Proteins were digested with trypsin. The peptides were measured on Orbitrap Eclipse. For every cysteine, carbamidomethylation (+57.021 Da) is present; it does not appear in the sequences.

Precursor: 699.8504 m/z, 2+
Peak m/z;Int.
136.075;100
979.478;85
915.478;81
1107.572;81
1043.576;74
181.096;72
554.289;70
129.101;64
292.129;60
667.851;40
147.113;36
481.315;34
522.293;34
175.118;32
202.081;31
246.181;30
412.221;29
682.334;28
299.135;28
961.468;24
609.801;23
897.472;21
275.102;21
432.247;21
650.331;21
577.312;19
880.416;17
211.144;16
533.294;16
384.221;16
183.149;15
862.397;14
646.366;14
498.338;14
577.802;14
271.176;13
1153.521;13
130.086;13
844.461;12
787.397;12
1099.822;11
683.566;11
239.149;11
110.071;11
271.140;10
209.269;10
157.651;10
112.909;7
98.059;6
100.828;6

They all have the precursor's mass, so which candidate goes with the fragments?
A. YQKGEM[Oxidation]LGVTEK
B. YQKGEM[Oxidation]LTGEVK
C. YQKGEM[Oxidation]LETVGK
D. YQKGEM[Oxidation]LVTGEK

B
How many b and y ions match? 7 for A, 9 for B, 7 for C and 7 for D.

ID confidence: high, 99%
Labelled peaks: Imm-Y 136.075 | y9 979.478 | y9-CH4SO 915.478 | y10 1107.572 | y10-CH4SO 1043.576 | y10^2+ 554.289 | y1-H2O 129.101 | b2 292.129 | precursor-CH4SO^2+ 667.851 | y1 147.113 | y10-CH4SO^2+ 522.293 | y2 246.181 | y9-H2O 961.468 | y11-NH3^2+ 609.801 | b2-NH3 275.102 | y4 432.247 | y5 533.294 | b10 1153.521 | y1-NH3 130.086